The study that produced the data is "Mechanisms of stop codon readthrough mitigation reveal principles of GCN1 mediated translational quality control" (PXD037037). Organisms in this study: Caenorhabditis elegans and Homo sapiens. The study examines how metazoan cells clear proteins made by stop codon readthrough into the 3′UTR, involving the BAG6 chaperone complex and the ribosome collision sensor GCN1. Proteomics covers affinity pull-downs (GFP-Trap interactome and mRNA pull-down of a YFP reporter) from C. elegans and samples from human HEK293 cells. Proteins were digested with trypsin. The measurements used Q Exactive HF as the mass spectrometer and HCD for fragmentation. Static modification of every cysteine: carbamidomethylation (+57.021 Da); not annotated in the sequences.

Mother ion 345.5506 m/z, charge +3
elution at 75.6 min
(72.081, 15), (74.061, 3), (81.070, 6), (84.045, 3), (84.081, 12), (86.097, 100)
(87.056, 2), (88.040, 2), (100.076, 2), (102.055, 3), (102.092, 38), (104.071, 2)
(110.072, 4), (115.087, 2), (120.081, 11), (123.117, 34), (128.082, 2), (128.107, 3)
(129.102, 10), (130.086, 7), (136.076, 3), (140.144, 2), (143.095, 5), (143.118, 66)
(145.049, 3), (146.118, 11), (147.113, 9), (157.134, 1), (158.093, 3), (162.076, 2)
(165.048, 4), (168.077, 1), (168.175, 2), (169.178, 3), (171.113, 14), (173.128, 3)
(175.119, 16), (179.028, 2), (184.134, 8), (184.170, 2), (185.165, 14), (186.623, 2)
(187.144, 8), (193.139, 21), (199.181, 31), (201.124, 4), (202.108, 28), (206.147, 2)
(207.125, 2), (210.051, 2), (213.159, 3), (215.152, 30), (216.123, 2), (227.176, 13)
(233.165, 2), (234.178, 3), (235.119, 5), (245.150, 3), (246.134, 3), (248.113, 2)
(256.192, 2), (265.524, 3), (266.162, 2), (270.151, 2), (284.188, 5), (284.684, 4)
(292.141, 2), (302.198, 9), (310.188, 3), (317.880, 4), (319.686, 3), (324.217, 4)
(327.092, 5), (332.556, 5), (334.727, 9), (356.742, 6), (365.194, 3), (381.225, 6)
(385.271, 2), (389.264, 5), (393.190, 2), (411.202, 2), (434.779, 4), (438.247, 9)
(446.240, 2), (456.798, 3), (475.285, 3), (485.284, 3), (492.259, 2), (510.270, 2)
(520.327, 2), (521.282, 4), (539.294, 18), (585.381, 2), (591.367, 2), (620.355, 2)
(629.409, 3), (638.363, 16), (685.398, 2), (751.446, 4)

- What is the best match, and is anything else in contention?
  * GLLLVTGPHK (secure, 99%)

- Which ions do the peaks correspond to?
  imm(V) at 72.081, y1++ at 74.061, imm(K-NH3) at 84.081, imm(L/I) at 86.097, imm(H) at 110.072, y1-H2O at 129.102, y1-NH3 at 130.086, a2 at 143.118, y1 at 147.113, b2 at 171.113, y2-H2O at 266.162, y5++ at 270.151, internal GPH at 292.141, y6++ at 319.686, y3 at 381.225, internal TGPH at 393.190, y4 at 438.247, y5-H2O at 521.282, y5 at 539.294, y6-H2O at 620.355, y6 at 638.363, y7 at 751.446

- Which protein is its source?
  Large ribosomal subunit protein eL6 (rpl-6, P47991, Caenorhabditis elegans), residues 99 to 108.